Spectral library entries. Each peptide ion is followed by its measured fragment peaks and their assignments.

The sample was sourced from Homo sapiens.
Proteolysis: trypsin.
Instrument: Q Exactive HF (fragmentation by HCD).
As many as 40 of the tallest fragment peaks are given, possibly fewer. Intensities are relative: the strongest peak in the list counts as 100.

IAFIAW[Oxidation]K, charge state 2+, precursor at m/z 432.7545
120.081   100 immonium F
129.103   20 y1-H2O
130.066   13
130.087   13 y1-NH3
136.076   38
147.113   23 y1
157.077   21
157.134   37 a2
159.092   11 immonium W
175.087   22
175.120   46
183.114   16
185.072   16
185.129   27 b2
200.140   35
203.082   12
219.114   20
219.149   16
233.166   43
235.120   24
244.167   25
249.161   15
257.093   13
261.161   20
274.118   11
313.166   18
314.146   12
331.177   67 y2-H2O
332.201   30 b3
349.189   18 y2
359.244   11
420.226   28 y3
421.226   30
426.215   28
488.284   18
533.308   11 y4
635.353   51
704.378   52
751.411   15 y6
841.441   13
Reliability: 90%

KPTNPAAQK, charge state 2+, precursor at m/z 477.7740
120.081   13
122.072   15
129.103   100 y1-H2O
130.087   28 y1-NH3
136.076   12
143.118   13
147.113   32 y1
158.092   13
167.093   24
169.134   19
171.113   12
175.119   60
178.061   30
195.088   47
197.129   12
225.098   14
226.155   21 b2
240.134   18
258.145   18 y2-NH3
284.162   12
286.166   12
347.182   18
354.214   13
365.194   14 y7++
413.251   90 a4
441.248   14 b4
441.869   13
450.875   40
459.880   60
468.886   56
495.906   16
496.900   23
513.916   19
514.298   30 y5
514.912   31
529.236   15
731.388   15
759.436   37
818.416   31
826.444   19 y8
Reliability: 98%

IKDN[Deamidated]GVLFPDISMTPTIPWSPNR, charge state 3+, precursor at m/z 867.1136
120.081   15 immonium F
129.103   14
136.076   11
159.092   7 immonium W
171.113   6 internal TP-CO
175.119   10 y1
181.097   16 internal TP-H2O
189.093   5
199.108   10 internal TP
212.103   6 internal PN
213.087   22 internal PD
230.113   5
284.140   5 internal PW
294.181   7
298.176   5
326.172   10 internal PDI
360.156   5 internal FPD
369.187   9 y3-NH3
378.693   9 y6++
386.215   10 y3
387.151   7 internal DN[Deamidated]GV
395.191   8
413.205   6 internal PDIS
456.222   5 y4-NH3
473.247   17 y4
515.249   6
628.334   12 b6
659.326   10 y5
739.351   9 y6-NH3
741.418   8 b7
756.379   100 y6
775.399   7
820.433   6
869.465   7 y7
888.483   12 b8
935.459   6
970.517   7 y8
1067.565   54 y9
1100.571   5 b10
1168.610   7 y10
Reliability: 90%

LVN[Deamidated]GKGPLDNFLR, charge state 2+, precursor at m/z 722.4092
120.081   11 immonium F
129.102   71
130.086   6
136.076   19
141.102   5
147.113   8
155.082   7 internal GP
158.092   5 y1-NH3
159.092   5
169.097   5
173.129   9
175.119   31 y1
185.165   47 a2
186.124   14 internal GK
201.124   8
213.160   11 b2
226.119   5
232.873   5
261.156   6
265.130   5
283.140   29
301.151   9 internal N[Deamidated]GK
340.161   6
358.173   9 internal N[Deamidated]GKG
435.271   5 y3
530.301   9 y9++
532.291   5 y4-NH3
549.315   49 y4
558.813   13 y10++
560.282   5
616.325   18 y11++
664.342   16 y5
777.429   6 y6
874.479   45 y7
914.482   7 y8-NH3
931.500   100 y8
1059.594   6 y9
1116.617   20 y10
1214.628   6 y11-NH3
1231.644   25 y11
Reliability: 99%